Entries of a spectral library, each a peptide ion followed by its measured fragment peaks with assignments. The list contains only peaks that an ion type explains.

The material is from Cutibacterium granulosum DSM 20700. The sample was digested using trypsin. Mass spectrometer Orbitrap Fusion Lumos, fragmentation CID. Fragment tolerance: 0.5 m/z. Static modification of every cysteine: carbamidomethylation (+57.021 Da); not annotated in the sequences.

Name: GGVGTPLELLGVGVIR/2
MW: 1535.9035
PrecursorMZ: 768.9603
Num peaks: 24
288.16 96 y2
344.17 167 a5
354.15 474 b5-18
372.24 178 b5
387.27 137 y3
444.30 575 y4
445.30 121 y4 M+1
543.29 206 y5
564.36 113 b7-18
600.38 793 y6
601.42 210 y6 M+1
713.54 260 y7
760.05 478 precursor-18(2+)
806.49 84 b9-18
826.51 242 y8
827.55 110 y8 M+1
919.71 264 b10-18
920.52 167 b10-18 M+1
955.64 156 y9
976.63 169 b11-18
994.63 147 b11
1093.68 201 b12
1165.80 999 y11
1323.88 94 y13
Est. probability: 0.99

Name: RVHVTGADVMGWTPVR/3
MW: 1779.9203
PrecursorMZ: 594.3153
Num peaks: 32
175.12 30 y1
371.26 367 y3
372.21 57 y3 M+1
393.31 26 b3
418.87 332 b8(2+)
423.94 103 y7(2+)
468.48 811 b9(2+)
472.30 427 y4
492.29 44 b4
533.97 616 b10(2+)
562.50 455 b11(2+)
640.43 40 y5-18
645.55 31 y12(2+)
655.32 166 b12(2+)
658.40 310 y5
659.43 150 y5 M+1
696.88 36 b13-18(2+)
706.06 297 b13(2+)
715.43 999 y6
716.44 428 y6 M+1
721.48 35 b7
836.45 64 b8
837.53 25 b8 M+1
846.49 325 y7
847.44 171 y7 M+1
935.59 170 b9
936.64 95 b9 M+1
945.62 42 y8
946.60 31 y8 M+1
1060.61 30 y9
1123.65 38 b11
1124.67 28 b11 M+1
Est. probability: 0.99

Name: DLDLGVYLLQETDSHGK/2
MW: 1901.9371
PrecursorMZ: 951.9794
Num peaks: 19
344.22 183 b3
428.22 183 y4
543.21 166 y5
613.23 174 b6
644.36 193 y6
773.38 695 y7
774.33 161 y7 M+1
776.42 759 b7
777.53 225 b7 M+1
884.36 197 y8-17
889.51 489 b8
901.42 413 y8
1014.48 472 y9
1015.53 347 y9 M+1
1127.60 460 y10
1128.58 411 y10 M+1
1290.71 999 y11
1291.71 849 y11 M+1
1446.72 207 y13
Est. probability: 0.99